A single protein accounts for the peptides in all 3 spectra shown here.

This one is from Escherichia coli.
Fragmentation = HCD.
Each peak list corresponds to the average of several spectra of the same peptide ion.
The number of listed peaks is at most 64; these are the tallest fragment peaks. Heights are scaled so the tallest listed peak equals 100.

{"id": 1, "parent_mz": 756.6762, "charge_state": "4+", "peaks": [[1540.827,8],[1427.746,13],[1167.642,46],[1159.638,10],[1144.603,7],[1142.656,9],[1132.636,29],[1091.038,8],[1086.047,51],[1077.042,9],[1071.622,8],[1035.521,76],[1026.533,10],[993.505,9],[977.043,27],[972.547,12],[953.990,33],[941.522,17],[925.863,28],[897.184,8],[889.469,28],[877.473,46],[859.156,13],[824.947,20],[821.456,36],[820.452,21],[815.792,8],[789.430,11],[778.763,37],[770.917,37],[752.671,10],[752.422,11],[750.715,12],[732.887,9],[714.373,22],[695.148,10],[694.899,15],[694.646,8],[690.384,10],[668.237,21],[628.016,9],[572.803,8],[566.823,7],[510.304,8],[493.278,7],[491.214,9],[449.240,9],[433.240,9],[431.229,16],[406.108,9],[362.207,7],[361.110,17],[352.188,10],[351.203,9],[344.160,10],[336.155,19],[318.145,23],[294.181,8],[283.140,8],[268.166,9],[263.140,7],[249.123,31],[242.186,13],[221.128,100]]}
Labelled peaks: 221.128 -> a2, 242.186 -> internal IK, 249.123 -> b2, 283.140 -> internal PNA, 294.181 -> y2, 318.145 -> b3-H2O, 336.155 -> b3, 351.203 -> y3, 431.229 -> b4-H2O, 449.240 -> b4, 493.278 -> y5, 628.016 -> y17+++, 694.646 -> y26++++, 694.899 -> y26++++ 13C, 695.148 -> y26++++ 13C2, 714.373 -> y13++, 770.917 -> y14++, 778.763 -> y22+++, 820.452 -> y15++, 821.456 -> y23+++, 859.156 -> y24+++, 877.473 -> y16++, 925.863 -> y26+++, 941.522 -> y17++, 972.547 -> b9, 977.043 -> y18++, 1071.622 -> b10, 1142.656 -> b11, 1167.642 -> y22++, 1427.746 -> y13, 1540.827 -> y14
Proposed peptide: TFSIIKPNAVAKNVIGNIFARFEAAGFK (0.99)

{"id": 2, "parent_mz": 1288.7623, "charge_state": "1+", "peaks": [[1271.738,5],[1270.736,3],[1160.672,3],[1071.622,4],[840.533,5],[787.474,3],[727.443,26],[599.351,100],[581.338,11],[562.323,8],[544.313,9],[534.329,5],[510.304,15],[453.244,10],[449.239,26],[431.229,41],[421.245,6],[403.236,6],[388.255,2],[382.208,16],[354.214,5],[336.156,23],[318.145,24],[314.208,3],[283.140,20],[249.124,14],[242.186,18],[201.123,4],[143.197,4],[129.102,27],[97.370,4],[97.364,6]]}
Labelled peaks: 129.102 -> y1-H2O, 201.123 -> internal SI, 242.186 -> internal IK, 249.124 -> b2, 283.140 -> internal PNA, 314.208 -> internal SII, 336.156 -> b3, 382.208 -> internal PNAV, 388.255 -> y4, 421.245 -> a4, 449.239 -> b4, 453.244 -> internal PNAVA, 534.329 -> a5, 562.323 -> b5, 599.351 -> y6, 727.443 -> y7, 787.474 -> b7, 840.533 -> y8, 1071.622 -> b10, 1271.738 -> p-NH3
Proposed peptide: TFSIIKPNAVAK (0.99)

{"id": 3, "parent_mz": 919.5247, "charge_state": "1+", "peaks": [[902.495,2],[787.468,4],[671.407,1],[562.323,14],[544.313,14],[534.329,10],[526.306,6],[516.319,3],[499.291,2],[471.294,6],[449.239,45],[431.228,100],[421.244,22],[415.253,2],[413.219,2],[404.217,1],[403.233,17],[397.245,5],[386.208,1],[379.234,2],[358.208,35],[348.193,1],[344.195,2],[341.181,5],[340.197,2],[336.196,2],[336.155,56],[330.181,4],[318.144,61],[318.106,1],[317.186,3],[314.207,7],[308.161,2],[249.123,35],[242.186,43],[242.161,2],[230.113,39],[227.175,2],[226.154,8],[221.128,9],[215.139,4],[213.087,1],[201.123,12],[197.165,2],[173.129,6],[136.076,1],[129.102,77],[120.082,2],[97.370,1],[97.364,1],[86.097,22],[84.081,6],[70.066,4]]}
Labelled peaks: 70.066 -> immonium P, 84.081 -> immonium K-NH3, 86.097 -> immonium L/I, 120.082 -> immonium F, 173.129 -> internal SI-CO, 201.123 -> internal SI, 221.128 -> a2, 226.154 -> internal KP, 227.175 -> internal II, 230.113 -> y2, 242.186 -> internal IK, 249.123 -> b2, 308.161 -> a3, 314.207 -> internal SII, 330.181 -> internal FSI-H2O, 336.155 -> b3, 340.197 -> y3-H2O, 348.193 -> internal FSI, 358.208 -> y3, 421.244 -> a4, 431.228 -> b4-H2O, 449.239 -> b4, 471.294 -> y4, 534.329 -> a5, 544.313 -> b5-H2O, 562.323 -> b5, 671.407 -> y6, 787.468 -> b7, 902.495 -> p-NH3
Proposed peptide: TFSIIKPN (0.99)

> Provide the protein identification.
Nucleoside diphosphate kinase (ndk, P0A763).

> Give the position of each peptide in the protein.
TFSIIKPN (6-13), TFSIIKPNAVAK (6-17), TFSIIKPNAVAKNVIGNIFARFEAAGFK (6-33).

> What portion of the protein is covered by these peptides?
Residue count: 28 covered of 143 total (20%).